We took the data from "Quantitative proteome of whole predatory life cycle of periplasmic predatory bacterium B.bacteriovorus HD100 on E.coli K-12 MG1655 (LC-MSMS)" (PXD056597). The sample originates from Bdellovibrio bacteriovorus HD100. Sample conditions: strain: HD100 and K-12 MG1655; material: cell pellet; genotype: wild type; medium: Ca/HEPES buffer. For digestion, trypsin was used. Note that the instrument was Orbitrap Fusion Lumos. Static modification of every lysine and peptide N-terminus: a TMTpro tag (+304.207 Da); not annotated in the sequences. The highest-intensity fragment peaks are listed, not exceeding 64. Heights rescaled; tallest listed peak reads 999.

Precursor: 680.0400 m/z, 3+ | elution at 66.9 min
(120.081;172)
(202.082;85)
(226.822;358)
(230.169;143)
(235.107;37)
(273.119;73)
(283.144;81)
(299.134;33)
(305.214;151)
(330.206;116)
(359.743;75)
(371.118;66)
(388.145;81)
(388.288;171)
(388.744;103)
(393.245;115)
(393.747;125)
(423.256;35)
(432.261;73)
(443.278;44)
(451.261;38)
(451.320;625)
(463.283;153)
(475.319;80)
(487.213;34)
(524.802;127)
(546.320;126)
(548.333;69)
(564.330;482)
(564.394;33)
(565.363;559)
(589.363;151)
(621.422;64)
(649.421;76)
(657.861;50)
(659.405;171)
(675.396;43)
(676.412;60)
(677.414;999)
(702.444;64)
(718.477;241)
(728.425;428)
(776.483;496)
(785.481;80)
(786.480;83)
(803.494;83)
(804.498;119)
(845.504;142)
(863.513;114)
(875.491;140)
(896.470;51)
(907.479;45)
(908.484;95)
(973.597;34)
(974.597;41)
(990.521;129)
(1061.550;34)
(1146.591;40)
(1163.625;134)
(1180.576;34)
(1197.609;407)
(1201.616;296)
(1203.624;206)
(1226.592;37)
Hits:
- SATLVSNADFYNK [99%]
Formula: C79[13C]14H146N18[15N]4O28
Monoisotopic mass: 2037.1028 Da
Matched intensity: 57%
Backbone bonds with an ion: 11 of 12
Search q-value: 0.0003
Protein: Uncharacterized protein (Bd1889, Q6MLW4)
Observed mass: 2037.098 Da
Order taken from the database: S1-A2
Explained peaks:
677.414 → b4
451.320 → y1
565.363 → y2
776.483 → b5
564.330 → b3
728.425 → y3
120.081 → imm(F)
659.405 → b4-H2O
463.283 → b2
305.214 → intact tag
845.504 → b6-H2O
875.491 → y4
1163.625 → b9
990.521 → y5
546.320 → b3-H2O
863.513 → b6
202.082 → internal SN
388.145 → internal SNAD
649.421 → a4
273.119 → internal SNA
548.333 → y2-NH3
1146.591 → b9-NH3
1061.550 → y6
Probably co-isolated: AVNLTVAQTDPGIK, 3+, precursor 679.07. Ions: b2 475.319, b3 589.363, y3 621.422, b4 702.444, y4 718.477, b5 803.494, b7 973.597